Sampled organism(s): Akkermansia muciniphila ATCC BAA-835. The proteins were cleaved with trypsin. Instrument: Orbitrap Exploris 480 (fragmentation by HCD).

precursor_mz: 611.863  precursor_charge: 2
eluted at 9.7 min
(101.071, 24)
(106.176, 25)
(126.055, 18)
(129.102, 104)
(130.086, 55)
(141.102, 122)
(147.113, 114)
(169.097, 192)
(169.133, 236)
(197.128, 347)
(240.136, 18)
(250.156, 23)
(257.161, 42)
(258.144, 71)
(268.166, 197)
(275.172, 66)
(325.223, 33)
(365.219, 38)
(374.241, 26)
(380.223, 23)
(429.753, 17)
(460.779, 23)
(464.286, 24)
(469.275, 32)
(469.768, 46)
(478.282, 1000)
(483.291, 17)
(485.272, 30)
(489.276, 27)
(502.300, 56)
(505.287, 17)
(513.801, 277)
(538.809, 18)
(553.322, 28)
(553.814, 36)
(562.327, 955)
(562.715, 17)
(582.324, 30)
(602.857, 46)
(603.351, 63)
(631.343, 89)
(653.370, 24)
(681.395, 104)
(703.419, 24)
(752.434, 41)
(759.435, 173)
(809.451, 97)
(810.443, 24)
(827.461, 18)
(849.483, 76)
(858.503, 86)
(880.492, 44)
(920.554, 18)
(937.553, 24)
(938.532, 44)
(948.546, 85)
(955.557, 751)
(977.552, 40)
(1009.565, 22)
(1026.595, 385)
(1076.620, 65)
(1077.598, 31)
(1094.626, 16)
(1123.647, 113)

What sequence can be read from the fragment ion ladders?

Since the precursor at m/z 611.863 has charge 2+, its neutral mass is 1221.711 Da.

Series: y; read from: C-terminus; start: water plus a proton (19.018):
y1 147.113: +128.095 = K
y2 275.172: +128.059 = Q
y3 374.241: +99.069 = V
y4 502.300: +128.059 = Q
y5 631.343: +129.043 = E
y6 759.435: +128.092 = K
y7 858.503: +99.068 = V
y8 955.557: +97.054 = P
y9 1026.595: +71.038 = A
y10 1123.647: +97.052 = P
From: last y ion; to: whole peptide (MH+); difference: 99.07 = V

The b series is read from the N-terminus and starts from a proton (1.007):
b2 197.128: +196.121 = perhaps P + V (order unknown)
b3 268.166: +71.038 = A
b4 365.219: +97.053 = P
b5 464.286: +99.067 = V
b? 849.483: +385.197 = an unread stretch
b? 948.546: +99.063 = V
b? 1076.620: +128.074 = Q
From the final b ion to the full peptide (MH+, water subtracted): 128.09 = K

Assigned peptide VPAPVKEQVQK, theoretical mass 1221.708 Da.

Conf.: secure
What each peak is: 478.282 is y8++, 562.327 is y10++, 955.557 is y8, 1026.595 is y9, 197.128 is b2, 513.801 is y9++, 169.133 is a2, 268.166 is b3, 169.097 is internal PA, 759.435 is y6, 141.102 is internal PA-CO, 147.113 is y1, 1123.647 is y10, 681.395 is internal PVKEQV, 129.102 is y1-H2O, 631.343 is y5, 858.503 is y7, 948.546 is b9, 849.483 is b8, 258.144 is y2-NH3, 275.172 is y2, 1076.620 is b10, 603.351 is prec-NH3++, 502.300 is y4, 130.086 is y1-NH3, 602.857 is prec-H2O++, 469.768 is y8-NH3++, 938.532 is y8-NH3, 257.161 is y2-H2O, 365.219 is b4, 553.814 is y10-NH3++, 325.223 is internal PVK, 469.275 is y8-H2O++, 582.324 is internal PVKEQ, 485.272 is y4-NH3, 553.322 is y10-H2O++, 374.241 is y3, 464.286 is b5, 937.553 is y8-H2O, 101.071 is immonium Q, 703.419 is b7-H2O, 380.223 is y6++, 250.156 is b3-H2O, 1009.565 is y9-NH3, 538.809 is b10++, 920.554 is a9, 429.753 is y7++, 505.287 is y9-NH3++